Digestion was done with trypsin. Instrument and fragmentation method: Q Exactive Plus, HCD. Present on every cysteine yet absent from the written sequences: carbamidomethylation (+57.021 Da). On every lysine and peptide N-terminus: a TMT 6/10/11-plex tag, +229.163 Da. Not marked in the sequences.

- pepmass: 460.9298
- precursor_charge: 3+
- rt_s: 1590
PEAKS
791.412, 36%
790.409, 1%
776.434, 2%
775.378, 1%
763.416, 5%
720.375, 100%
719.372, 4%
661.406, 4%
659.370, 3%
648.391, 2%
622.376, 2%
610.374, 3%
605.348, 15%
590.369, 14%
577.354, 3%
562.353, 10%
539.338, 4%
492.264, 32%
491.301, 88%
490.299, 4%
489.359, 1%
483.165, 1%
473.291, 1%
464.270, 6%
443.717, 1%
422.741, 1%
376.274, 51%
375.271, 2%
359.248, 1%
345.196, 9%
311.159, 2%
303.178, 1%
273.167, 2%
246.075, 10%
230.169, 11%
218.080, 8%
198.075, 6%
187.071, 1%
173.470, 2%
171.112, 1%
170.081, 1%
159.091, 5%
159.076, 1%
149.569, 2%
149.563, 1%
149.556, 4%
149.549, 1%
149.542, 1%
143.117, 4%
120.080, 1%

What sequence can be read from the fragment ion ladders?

The precursor at m/z 460.9298 with charge 3+ has a neutral mass of 1379.768 Da.

For the y series, read from the C-terminus and start from water plus a proton (19.018):
y1 376.274: +357.256 = K(+229.16)
y2 491.301: +115.027 = D
y3 590.369: +99.068 = V
y4 661.406: +71.037 = A
y5 776.434: +115.028 = D
Gap from the last y ion to MH+: 604.34 = a stretch of undetermined residues

b series, reading in from the N-terminus, initial value a proton (1.007):
b1 345.196: +344.189 = D with the terminal +229.16
b2 492.264: +147.068 = F
b3 605.348: +113.084 = L/I
b4 720.375: +115.027 = D
b5 791.412: +71.037 = A
From the last b ion to the whole peptide (MH+ - H2O): 571.35 = a stretch of undetermined residues

Record: peptide DFLDAVDK, matched; mass 1379.770 Da, calculated. These steps cannot tell L from I.

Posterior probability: 0.99
Fragment assignments: 720.38 (b4), 491.30 (y2), 376.27 (y1), 791.41 (b5), 492.26 (b2), 605.35 (b3), 590.37 (y3), 230.17 (whole tag), 345.20 (b1), 464.27 (a2), 763.42 (a5), 661.41 (y4), 143.12 (internal AV-CO), 577.35 (a3), 776.43 (y5), 473.29 (y2-H2O), 159.08 (internal DA-CO), 187.07 (internal DA), 120.08 (immonium F), 171.11 (internal AV), 359.25 (y1-NH3)